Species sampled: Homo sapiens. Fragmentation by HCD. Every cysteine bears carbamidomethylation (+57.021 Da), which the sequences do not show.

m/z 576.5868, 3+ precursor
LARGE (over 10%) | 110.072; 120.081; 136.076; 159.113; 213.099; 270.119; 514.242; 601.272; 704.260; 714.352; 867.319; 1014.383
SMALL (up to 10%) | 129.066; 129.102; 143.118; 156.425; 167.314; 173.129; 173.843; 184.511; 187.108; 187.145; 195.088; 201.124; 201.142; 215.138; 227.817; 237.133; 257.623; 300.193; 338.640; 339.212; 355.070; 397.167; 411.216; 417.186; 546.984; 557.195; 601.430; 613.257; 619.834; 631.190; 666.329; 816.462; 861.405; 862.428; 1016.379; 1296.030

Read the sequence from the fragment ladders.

The neutral mass calculated from the precursor m/z 576.5868 and charge 3+ is 1726.739 Da.

The y series goes from the C-terminus, and its starting value is water plus a proton (19.018):
y2 213.099: +194.081 = a mass that would fit G + H
y3 270.119: +57.020 = G
y4 417.186: +147.067 = F
y5 514.242: +97.056 = P
y6 601.272: +87.030 = S
y7 714.352: +113.080 = L/I
MH+ minus the last y ion: 1013.39 = a stretch that the mass alone does not identify

Take a proton (1.007) as the start and read the b series from the N-terminus:
b2 237.133: +236.126 = a mass that would fit H + V
b3 397.167: +160.034 = C(+57.02)
b4 557.195: +160.028 = C(+57.02)
b5 704.260: +147.065 = F
b6 867.319: +163.059 = Y
b7 1014.383: +147.064 = F

From these steps alone: <236.126>CCFYFLSPFG<194.081>. L is written for L/I.

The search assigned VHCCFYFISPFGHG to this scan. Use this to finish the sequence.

Gap 236.126 -> VH (236.127)
Gap 194.081 -> HG (194.080)
The whole peptide comes to 1726.738 Da, against 1726.739 measured.

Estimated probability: 99%
Annotated peaks: {"213.099": "y2", "270.119": "y3", "417.186": "y4", "514.242": "y5", "257.623": "y5²⁺", "601.272": "y6", "714.352": "y7", "237.133": "b2", "397.167": "b3", "557.195": "b4", "704.260": "b5", "867.319": "b6", "1014.383": "b7", "195.088": "y2-H2O", "173.129": "internal IS-CO", "201.124": "internal IS", "110.072": "immonium H", "120.081": "immonium F", "136.076": "immonium Y"}